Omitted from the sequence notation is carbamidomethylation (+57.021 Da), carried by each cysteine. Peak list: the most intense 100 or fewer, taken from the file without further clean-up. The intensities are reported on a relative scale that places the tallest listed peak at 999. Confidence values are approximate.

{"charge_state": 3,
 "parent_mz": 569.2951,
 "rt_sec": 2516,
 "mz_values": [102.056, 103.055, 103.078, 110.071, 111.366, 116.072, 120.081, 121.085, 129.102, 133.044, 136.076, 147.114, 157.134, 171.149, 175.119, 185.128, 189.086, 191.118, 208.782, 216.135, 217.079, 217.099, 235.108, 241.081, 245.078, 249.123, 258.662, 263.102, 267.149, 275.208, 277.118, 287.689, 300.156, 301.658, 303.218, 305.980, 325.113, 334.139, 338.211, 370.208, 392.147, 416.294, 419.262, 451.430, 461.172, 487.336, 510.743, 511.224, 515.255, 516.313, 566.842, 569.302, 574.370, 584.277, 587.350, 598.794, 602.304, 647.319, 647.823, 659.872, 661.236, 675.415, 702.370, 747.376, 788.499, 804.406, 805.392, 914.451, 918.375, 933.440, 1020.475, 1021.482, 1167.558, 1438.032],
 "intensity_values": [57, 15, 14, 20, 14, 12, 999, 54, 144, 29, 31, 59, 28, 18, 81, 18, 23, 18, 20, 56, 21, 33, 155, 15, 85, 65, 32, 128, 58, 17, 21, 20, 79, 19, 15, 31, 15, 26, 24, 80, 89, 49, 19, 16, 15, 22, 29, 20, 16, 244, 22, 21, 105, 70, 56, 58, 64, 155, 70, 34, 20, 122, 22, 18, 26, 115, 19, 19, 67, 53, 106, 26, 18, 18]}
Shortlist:
1. (-17.03)-QEFGESKEITSAIKR, probability 0.99
Theoretical neutral mass: 1704.8683 Da
Precursor error: -2.8 ppm
Matched intensity: 39%
Cleavages seen: 11 of 14
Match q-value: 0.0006
Protein's organism: Homo sapiens
Measured neutral mass: 1704.863 Da
Ion assignments: imm(E) = 102.056, imm(F) = 120.081, imm(F) iso1 = 121.085, y(1) = 175.119, b(2) = 241.081, y(5)++ = 287.689, y(2) = 303.218, int EFG = 334.139, y(6)++ = 338.211, y(3) = 416.294, y(4) = 487.336, y(10)++ = 566.842, y(5) = 574.370, y(12)++ = 659.872, b(6) = 661.236, y(6) = 675.415, y(7) = 788.499, b(8) = 918.375
Likely interfering peptide: FDEFFSEGCAPGSKK (3+), giving y(1) = 147.114, b(2) = 263.102, y(2) = 275.208, b(3) = 392.147, y(4) = 419.262, y(5) = 516.313, y(6) = 587.350, y(8) = 804.406, y(9) = 933.440, y(10) = 1020.475

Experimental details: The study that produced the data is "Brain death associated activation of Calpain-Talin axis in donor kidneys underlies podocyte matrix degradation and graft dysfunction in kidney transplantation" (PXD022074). The sample under study is from Homo sapiens. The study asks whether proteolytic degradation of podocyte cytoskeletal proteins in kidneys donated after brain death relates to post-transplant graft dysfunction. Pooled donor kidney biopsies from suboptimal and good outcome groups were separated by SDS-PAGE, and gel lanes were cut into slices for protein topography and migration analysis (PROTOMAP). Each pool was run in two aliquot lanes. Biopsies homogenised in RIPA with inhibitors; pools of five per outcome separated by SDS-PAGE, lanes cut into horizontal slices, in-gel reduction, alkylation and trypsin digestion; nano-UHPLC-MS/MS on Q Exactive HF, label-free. Conditions of this sample: run type: fraction series; material: kidney cortex biopsy, pooled; fraction: gel slice 10. Proteins were digested with trypsin. Data were collected on Q Exactive HF.